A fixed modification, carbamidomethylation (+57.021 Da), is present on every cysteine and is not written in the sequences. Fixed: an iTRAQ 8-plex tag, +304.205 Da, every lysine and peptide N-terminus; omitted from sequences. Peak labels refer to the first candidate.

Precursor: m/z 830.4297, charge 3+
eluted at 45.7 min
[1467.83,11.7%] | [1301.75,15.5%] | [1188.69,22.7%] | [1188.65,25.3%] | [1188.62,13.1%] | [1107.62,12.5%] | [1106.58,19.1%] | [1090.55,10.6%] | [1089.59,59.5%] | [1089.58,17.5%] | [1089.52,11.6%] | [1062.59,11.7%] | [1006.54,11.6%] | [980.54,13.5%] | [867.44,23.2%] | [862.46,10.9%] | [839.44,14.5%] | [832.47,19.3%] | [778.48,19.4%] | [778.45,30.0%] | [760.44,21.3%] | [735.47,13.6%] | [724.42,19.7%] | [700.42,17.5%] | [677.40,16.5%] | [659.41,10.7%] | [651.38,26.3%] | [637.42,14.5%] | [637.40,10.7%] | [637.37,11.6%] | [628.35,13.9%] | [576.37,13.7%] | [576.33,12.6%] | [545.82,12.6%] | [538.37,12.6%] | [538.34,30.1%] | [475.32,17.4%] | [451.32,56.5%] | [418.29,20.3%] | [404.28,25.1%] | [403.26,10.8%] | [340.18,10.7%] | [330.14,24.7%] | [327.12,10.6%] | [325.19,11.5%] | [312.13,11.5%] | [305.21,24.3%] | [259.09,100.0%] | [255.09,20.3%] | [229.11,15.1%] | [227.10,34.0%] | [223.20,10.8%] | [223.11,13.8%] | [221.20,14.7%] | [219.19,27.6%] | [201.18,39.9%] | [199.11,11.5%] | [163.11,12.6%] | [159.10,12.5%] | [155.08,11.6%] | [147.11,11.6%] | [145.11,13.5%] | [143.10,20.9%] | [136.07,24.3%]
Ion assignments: 305.21: whole tag; 330.14: internal TPM; 340.18: internal PEL; 404.28: b1; 451.32: y1; 475.32: b2; 576.37: b3; 637.40: y2; 659.41: b4-H2O; 677.40: b4; 760.44: b5-H2O; 778.45: b5; 1006.54: b7; 1089.59: b8-H2O; 1107.62: b8
Rank 1: VATTTPMTPELFMQWK [very strong, 99%]
Modified residues: only the fixed ones
Elemental formula: C100[13C]14H181N25[15N]2O30S2
Monoisotopic mass: 2488.3319 Da
Bonds covered: 9 of 15
Protein's organism: Arachis hypogaea
Residues the ladder does not order: P6-M7, P9-Q14

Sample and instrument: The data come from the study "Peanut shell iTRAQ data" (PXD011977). organism=Arachis hypogaea. Conditions of this sample: run type: fraction series; material: shell; extract: high-pH reversed-phase peptide fraction; itraq channels: mixed treatment conditions. Protein cleavage by trypsin. Source instrument: TripleTOF 5600.